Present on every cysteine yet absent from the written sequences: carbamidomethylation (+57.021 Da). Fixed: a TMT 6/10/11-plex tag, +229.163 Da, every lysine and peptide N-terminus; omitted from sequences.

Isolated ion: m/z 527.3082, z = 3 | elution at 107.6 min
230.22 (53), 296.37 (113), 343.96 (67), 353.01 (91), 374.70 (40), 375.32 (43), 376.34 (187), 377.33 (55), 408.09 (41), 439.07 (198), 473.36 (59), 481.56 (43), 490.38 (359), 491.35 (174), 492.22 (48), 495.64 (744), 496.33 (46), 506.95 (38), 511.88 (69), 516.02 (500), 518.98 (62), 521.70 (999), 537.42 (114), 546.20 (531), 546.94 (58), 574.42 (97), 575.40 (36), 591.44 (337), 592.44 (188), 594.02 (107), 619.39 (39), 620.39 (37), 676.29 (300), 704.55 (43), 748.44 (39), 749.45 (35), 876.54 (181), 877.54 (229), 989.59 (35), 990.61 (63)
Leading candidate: FIEEQLTNK
P(correct): 0.99
Alternative assignments: none
PTMs: only the fixed ones
Molecular formula: C66[13C]8H120N14[15N]2O21
Calculated monoisotopic mass: 1578.9023 Da
Precursor mass error: +0.3 ppm
Intensity explained: 67%
Cleavages seen: 6 of 8
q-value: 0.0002
Organism: Homo sapiens
Measured neutral mass: 1578.903 Da
Peak labels:
296.37 y3++
343.96 y4-H2O++
353.01 y4++
374.70 b4++
376.34 y1
377.33 b1
439.07 b5++
481.56 y6++
490.38 y2 or b2
495.64 b6++
521.70 precursor-H2O+++
546.20 y7++ or b7++
574.42 y3-NH3
575.40 y3-NH3 M+1
591.44 y3
594.02 b8-H2O++ or y8-NH3++
619.39 b3
704.55 y4
748.44 b4
876.54 b5
989.59 b6

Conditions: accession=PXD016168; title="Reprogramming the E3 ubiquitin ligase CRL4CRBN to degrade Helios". Sampled organism(s): Homo sapiens. Digest: trypsin. The spectra come from Orbitrap Fusion Lumos, and fragmentation was by CID. MS2 resolution: low (0.5 m/z tolerance).